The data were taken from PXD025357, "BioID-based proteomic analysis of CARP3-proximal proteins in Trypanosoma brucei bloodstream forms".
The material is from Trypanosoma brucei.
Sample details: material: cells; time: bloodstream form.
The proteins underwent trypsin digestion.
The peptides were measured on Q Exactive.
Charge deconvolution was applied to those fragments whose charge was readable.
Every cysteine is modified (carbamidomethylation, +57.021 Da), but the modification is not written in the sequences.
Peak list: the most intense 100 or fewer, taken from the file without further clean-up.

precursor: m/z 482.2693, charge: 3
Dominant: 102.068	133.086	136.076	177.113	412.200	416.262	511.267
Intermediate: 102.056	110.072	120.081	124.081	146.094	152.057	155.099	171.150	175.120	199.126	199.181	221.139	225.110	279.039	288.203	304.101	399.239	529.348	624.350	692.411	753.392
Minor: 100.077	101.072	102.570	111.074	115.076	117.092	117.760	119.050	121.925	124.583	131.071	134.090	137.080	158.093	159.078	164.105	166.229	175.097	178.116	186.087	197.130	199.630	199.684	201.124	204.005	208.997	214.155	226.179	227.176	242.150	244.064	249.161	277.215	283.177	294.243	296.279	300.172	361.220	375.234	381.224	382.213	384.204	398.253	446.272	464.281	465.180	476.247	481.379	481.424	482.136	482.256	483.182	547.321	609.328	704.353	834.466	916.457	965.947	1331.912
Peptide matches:
* (fo)-VFHVLEYLQLR: 85%
PTMs: formylation on the N-terminus | Molecular formula: C69H105N17O17 | Precursor error: -0.9 ppm | Explained intensity: 46% | Cleavages seen: 8 of 10 | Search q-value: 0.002
Fragment ions: a1 at 100.077, imm. Q at 101.072, imm. E at 102.056, imm. H at 110.072, imm. F at 120.081, imm. Y at 136.076, imm. Y M+1 at 137.080, y1-NH3 at 158.093, y1 at 175.120, int. LQ-CO at 214.155, int. LQ at 242.150, y2 at 288.203, a3 at 384.204, y3-H2O at 398.253, y3-NH3 at 399.239, b3 at 412.200, y3 at 416.262, b4 at 511.267, y4 at 529.348, b5 at 624.350, y5 at 692.411, b6 at 753.392, b7 at 916.457